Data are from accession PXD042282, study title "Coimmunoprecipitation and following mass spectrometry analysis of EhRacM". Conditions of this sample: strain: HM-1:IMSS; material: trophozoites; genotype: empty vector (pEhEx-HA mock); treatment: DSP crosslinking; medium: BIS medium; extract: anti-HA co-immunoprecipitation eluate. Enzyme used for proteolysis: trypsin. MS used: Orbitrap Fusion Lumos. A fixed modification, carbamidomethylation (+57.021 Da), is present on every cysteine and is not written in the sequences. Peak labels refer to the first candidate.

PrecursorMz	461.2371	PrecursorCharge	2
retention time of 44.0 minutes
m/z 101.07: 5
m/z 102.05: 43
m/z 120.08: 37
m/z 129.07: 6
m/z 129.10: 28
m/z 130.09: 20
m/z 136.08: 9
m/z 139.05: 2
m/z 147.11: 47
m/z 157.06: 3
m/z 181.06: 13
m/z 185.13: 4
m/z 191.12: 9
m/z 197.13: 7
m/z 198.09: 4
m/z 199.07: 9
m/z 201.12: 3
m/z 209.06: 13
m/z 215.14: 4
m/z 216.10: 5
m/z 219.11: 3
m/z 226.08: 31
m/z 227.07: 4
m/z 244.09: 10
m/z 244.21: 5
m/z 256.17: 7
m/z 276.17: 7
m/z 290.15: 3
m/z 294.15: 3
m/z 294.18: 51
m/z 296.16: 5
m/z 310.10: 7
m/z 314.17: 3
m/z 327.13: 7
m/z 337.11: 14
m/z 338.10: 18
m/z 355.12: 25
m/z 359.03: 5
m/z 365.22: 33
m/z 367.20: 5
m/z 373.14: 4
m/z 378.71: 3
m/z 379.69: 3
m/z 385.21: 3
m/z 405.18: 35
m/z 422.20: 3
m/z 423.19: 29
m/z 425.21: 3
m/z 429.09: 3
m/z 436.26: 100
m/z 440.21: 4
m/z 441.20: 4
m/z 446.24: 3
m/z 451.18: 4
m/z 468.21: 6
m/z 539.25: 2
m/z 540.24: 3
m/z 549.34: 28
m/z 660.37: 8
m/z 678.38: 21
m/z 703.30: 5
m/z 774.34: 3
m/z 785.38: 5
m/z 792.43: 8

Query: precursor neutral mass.
Computed: 920.460 Da. Method: (m/z − 1.00728) × 2.

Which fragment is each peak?
m/z 147.11: y1
m/z 294.18: y2
m/z 365.22: y3
m/z 436.26: y4
m/z 549.34: y5
m/z 678.38: y6
m/z 792.43: y7
m/z 244.09: b2
m/z 373.14: b3
m/z 129.10: y1-H2O
m/z 130.09: y1-NH3
m/z 276.17: y2-H2O
m/z 660.37: y6-H2O
m/z 226.08: b2-H2O
m/z 227.07: b2-NH3
m/z 355.12: b3-H2O
m/z 468.21: b4-H2O
m/z 539.25: b5-H2O
m/z 102.05: a1
m/z 216.10: a2
m/z 185.13: int(IA)
m/z 191.12: int(AF-CO)
m/z 219.11: int(AF)
m/z 256.17: int(IAA)
m/z 290.15: int(AAF)
m/z 296.16: int(EIA-H2O)
m/z 314.17: int(EIA)
m/z 385.21: int(EIAA)
m/z 120.08: F immonium

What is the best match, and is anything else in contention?
ENEIAAFK [near certain]

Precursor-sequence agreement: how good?
m/z calculated: 461.2374. Resulting error: -0.8 ppm.

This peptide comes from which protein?
Unconventional myosin IB (EHI_110810, C4LUC7), residues 14 to 21.